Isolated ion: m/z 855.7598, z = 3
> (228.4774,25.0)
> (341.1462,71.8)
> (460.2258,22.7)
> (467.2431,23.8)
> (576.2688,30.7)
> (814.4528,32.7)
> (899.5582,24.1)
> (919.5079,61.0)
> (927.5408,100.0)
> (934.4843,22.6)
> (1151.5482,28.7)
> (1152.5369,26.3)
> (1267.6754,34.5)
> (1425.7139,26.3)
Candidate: SRFNLPVLPAGDFPVM(+15.99)SSDGLSSR, tentative
Ion assignments:
* 927.5408 = b8
* 341.1462 = int(PAGD)
* 1267.6754 = b12
* 814.4528 = b7
* 576.2688 = y11++

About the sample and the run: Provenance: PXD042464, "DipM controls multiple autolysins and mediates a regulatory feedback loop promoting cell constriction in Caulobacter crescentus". Sampled organism(s): Caulobacter vibrioides. Sample conditions: strain: NA1000 derivative; material: cells; extract: anti-FLAG co-immunoprecipitation after formaldehyde crosslinking. Protein cleavage by trypsin. Instrument: Q Exactive Plus; fragmentation: HCD.